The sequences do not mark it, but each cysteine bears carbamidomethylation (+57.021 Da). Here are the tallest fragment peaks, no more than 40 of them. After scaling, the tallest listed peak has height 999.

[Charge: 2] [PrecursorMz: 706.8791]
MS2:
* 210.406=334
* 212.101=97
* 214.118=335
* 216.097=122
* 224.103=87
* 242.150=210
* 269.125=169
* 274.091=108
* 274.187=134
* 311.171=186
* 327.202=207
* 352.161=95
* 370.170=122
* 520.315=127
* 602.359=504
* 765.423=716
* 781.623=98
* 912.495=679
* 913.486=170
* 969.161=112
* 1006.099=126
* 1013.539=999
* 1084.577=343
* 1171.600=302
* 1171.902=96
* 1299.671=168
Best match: IGASATFYGTAVVR (very high)
Modified residues: none
Elemental formula: C64H101N17O19
Monoisotopic mass: 1411.7460 Da
Precursor mass error: -1.6 ppm
Share of listed intensity explained: 66%
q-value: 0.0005
Source protein: Probable alpha-L-glutamate ligase (rimK, B1XQE7)
Measured neutral mass: 1411.744 Da
Order not fixed by the main ion series: G2-A3, G9-V12, V13-R14
Ions assigned: 216.097 [internal GAS] | 242.150 [b(3)] | 274.187 [y(2)] | 311.171 [b(4)-H2O] | 602.359 [y(6)] | 765.423 [y(7)] | 912.495 [y(8)] | 1013.539 [y(9)] | 1084.577 [y(10)] | 1171.600 [y(11)] | 1299.671 [y(13)]

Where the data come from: Species listed for the study: Synechococcus sp. and Picosynechococcus sp. PCC 7002. APEX2 proximity labelling was used to map the thylakoid lumen proteome of the cyanobacterium Synechococcus sp. PCC 7002. Biotinylated proteins from cells expressing lumen-targeted PsbU-APEX2 were compared with those from cells expressing cytoplasmic GFP-APEX2 (two independent samples each) by label-free proteomics. Sample details: strain: PCC 7002; material: cells; medium: A+ medium, 37 °C, continuous light; treatment: biotin-phenol 2.5 mM 30 min then H2O2 10 mM 1 min (APEX2 labelling); extract: streptavidin enrichment of biotinylated proteins, on-bead trypsin digest. Protease used: trypsin. The mass spectrometer used for acquisition was Q Exactive HF-X. Fragment m/z values are singly charged equivalents where a charge could be assigned, and as recorded otherwise.